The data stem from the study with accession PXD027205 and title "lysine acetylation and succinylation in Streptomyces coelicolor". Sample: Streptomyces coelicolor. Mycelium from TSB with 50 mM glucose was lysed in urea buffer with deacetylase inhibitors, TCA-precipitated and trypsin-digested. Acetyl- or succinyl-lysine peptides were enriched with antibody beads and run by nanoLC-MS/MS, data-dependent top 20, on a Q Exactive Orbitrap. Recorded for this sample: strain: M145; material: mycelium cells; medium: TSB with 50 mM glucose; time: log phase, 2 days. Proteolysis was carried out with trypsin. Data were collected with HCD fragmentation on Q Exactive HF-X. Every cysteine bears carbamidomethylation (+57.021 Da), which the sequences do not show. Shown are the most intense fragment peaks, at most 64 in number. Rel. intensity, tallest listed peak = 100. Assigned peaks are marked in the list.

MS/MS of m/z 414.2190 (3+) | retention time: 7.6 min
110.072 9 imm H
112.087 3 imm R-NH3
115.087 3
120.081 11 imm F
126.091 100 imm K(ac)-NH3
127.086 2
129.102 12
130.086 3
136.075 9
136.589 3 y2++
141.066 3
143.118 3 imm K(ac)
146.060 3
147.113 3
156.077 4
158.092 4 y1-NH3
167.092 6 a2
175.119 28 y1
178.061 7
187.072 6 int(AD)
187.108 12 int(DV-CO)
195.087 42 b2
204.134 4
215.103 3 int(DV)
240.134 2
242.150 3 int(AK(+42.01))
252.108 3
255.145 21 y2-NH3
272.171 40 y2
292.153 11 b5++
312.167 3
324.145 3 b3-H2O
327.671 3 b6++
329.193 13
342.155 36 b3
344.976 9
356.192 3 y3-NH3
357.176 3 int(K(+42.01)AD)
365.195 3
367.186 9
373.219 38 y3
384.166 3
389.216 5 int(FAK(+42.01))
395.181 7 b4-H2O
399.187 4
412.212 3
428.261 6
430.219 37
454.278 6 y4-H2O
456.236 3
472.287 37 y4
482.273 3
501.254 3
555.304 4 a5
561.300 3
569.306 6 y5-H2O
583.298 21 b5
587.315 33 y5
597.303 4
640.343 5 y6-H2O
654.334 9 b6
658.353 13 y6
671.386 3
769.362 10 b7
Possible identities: {"GHFAK(+42.01)ADVTPR": "99%"}
Modified residues: acetylation on K5 | Monoisotopic mass: 1239.6360 Da | Bond coverage: 8 of 10 | Protein match: Large ribosomal subunit protein uL3 (rplC, Q9L0E0) | Location: 70-80 | Organism: Streptomyces coelicolor